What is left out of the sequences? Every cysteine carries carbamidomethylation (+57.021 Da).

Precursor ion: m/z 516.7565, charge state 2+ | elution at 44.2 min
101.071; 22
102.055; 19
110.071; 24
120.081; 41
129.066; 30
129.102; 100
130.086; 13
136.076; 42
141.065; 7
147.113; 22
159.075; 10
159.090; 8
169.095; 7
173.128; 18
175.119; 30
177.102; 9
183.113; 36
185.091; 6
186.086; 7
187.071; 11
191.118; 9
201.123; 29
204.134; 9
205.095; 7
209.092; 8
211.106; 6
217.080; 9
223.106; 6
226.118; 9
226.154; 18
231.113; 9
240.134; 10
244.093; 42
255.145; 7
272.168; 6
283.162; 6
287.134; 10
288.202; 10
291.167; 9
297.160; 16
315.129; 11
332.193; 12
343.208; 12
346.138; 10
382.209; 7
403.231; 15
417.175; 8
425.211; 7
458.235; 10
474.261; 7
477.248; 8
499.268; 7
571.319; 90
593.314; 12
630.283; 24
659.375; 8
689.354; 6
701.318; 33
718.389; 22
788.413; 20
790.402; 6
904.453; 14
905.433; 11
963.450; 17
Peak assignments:
129.102  y1-H2O
571.319  y6
244.093  b3
120.081  imm. F
701.318  b8
129.066  b2
630.283  b7
718.389  y7
147.113  y1
101.071  a2
403.231  y4
904.453  y9
130.086  y1-NH3
332.193  y3
315.129  b4
287.134  a4
240.134  int(PAA)
474.261  y5
425.211  int(PAAGQ)
Rank 1: GADAFPAAGQK
Posterior probability: 0.99
Mods: none | Mass error: -5.0 ppm | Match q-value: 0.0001 | Observed mass: 1031.498 Da | Stretches of unproven order: G1-A2, G9-Q10

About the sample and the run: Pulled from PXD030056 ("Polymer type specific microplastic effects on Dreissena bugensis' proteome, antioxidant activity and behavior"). Sample origin: Dreissena rostriformis bugensis. Conditions of this sample: material: digestive gland. enzyme=trypsin. Spectra were acquired on Q Exactive HF-X.